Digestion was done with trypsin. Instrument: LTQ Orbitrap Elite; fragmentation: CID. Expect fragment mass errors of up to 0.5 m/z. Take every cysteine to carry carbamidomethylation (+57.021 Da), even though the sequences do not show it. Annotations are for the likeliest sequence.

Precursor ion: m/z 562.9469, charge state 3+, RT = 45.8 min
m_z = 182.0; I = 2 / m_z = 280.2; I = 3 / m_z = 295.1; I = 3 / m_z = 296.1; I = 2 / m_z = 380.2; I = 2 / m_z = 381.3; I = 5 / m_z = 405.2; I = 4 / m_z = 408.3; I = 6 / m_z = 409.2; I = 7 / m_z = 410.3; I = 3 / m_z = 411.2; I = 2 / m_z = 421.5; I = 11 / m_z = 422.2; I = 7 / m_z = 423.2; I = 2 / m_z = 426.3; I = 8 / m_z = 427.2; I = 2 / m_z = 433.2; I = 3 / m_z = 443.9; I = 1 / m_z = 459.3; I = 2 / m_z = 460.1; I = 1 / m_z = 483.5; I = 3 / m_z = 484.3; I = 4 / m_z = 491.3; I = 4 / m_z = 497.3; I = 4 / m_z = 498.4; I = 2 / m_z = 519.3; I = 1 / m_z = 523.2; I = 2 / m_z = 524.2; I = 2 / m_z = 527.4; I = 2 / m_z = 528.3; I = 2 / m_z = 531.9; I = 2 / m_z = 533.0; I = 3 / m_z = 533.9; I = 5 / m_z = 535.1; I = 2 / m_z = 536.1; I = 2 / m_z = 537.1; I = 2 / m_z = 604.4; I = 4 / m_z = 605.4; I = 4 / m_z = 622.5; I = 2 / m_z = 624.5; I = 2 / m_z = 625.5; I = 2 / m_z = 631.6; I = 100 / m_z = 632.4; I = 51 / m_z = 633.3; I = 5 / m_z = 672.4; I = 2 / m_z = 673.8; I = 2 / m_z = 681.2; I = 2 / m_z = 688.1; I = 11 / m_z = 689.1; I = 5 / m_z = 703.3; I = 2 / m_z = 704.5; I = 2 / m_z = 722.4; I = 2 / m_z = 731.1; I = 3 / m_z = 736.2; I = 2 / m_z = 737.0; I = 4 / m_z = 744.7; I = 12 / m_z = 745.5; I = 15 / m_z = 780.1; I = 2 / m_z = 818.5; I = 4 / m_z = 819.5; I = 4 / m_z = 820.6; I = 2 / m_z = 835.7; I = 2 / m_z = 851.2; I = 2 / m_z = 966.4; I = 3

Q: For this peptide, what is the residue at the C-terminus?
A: Residue: arginine (R).

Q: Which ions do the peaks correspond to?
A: 422.2 = y3; 851.2 = y6; 966.4 = y7; 631.6 = y10++; 421.5 = y10+++; 744.7 = y12++; 408.3 = b4-H2O; 409.2 = b4-NH3; 604.4 = b6-H2O; 818.5 = b8-H2O; 688.1 = y11++ or y5; 410.3 = b4-NH3 iso1; 423.2 = y3 iso1

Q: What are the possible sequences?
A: QALLPVVDYEHCSR [confident]